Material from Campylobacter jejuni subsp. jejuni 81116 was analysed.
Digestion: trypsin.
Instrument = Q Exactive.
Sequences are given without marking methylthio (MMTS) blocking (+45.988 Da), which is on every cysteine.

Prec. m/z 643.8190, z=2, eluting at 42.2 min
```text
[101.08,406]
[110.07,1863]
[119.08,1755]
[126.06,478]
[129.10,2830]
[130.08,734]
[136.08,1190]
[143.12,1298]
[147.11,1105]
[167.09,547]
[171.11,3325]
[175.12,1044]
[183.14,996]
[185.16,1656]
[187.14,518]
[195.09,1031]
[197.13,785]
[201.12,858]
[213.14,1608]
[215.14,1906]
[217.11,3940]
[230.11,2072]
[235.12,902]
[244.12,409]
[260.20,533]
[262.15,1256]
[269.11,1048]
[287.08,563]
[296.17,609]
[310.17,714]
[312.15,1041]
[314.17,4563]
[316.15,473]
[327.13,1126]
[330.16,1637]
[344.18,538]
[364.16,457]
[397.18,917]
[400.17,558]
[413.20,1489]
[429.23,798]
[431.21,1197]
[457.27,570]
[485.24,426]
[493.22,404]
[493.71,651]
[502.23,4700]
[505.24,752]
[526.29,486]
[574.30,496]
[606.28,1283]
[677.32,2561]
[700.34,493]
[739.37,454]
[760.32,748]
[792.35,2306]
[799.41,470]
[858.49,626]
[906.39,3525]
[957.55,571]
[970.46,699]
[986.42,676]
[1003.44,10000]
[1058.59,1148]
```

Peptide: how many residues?
Residues: 12.

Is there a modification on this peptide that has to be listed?
The answer is no.

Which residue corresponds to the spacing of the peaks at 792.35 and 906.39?
The spacing comes out at 114.04. That corresponds to asparagine (N), residue mass 114.04.

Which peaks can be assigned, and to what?
175.12: y1 +R, 262.15: y2 +S, 505.24: y4 +NE, 606.28: y5 +T, 677.32: y6 +A, 792.35: y7 +D, 906.39: y8 +N, 1003.44: y9 +P, 502.23: y9²⁺, 171.11: b2 +VA, 986.42: y9-NH3, 493.22: y9-H2O²⁺, 493.71: y9-NH3²⁺, 143.12: a2, 327.13: int. PND

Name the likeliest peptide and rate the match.
VAIPNDATNESR
Certainty: 0.99

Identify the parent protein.
MetQ/NlpA family ABC transporter substrate-binding protein (E7R28_08040, A0A5Y6TE53), residues 122 to 133; number of other genes with the same peptide: 24.

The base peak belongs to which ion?
The peak at m/z 1003.44 is assigned to y9, which represents the last 9 residues (PNDATNESR), charge 1+.

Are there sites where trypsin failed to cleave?
None were missed.